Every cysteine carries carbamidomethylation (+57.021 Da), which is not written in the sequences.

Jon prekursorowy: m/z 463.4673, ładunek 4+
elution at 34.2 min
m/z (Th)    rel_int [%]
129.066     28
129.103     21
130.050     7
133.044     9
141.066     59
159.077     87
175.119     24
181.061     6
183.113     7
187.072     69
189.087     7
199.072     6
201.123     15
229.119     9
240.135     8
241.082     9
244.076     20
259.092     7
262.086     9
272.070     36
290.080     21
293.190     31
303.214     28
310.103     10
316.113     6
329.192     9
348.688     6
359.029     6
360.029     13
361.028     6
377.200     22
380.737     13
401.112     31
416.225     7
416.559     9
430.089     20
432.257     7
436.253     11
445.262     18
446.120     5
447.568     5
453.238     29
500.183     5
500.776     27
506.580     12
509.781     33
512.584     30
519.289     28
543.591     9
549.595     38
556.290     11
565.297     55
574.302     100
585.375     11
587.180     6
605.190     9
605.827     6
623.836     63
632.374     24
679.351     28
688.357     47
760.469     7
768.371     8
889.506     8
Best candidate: GEECEVEEEKLSEKR (0.99)
Cleavages seen: 13 of 14
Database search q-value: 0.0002
Neutral mass: 1849.840 Da
Ion assignments: {"immonium C(cam)": 133.044, "a2": 159.077, "y1": 175.119, "internal LS-H2O": 183.113, "b2": 187.072, "internal LS": 201.123, "internal EV": 229.119, "internal EE-H2O": 241.082, "internal EE": 259.092, "internal EC-CO": 262.086, "internal EC-H2O": 272.070, "internal EC": 290.080, "y2": 303.214, "b3": 316.113, "y6++": 380.737, "y10+++": 416.225, "y10+++ isotope": 416.559, "y3": 432.257, "y7-H2O++": 436.253, "y7++": 445.262, "y8-H2O++": 500.776, "y8++": 509.781, "y12+++": 512.584, "y4": 519.289, "y9-H2O++": 565.297, "y9++": 574.302, "b5-H2O": 587.180, "b5": 605.190, "y10++": 623.836, "y5": 632.374, "y11-H2O++": 679.351, "y11++": 688.357, "y6": 760.469, "y12++": 768.371, "y7": 889.506}

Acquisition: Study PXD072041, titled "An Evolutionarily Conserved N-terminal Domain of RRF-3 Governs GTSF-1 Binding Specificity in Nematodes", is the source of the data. The study's record names Caenorhabditis briggsae and Pristionchus pacificus. Gravid adult lysate immunoprecipitation; short SDS-PAGE run, in-gel trypsin digestion, StageTip desalting; nano-LC C18 94 min gradient on Q Exactive Plus, top 10 data-dependent acquisition, label-free quantification with MaxQuant. Recorded for this sample: material: whole animals (gravid adults); genotype: wild type; treatment: IgG control (rabbit IgG); time: adult; extract: immunoprecipitation. The digest was prepared with trypsin. The instrument was Q Exactive Plus, and the fragmentation method was HCD.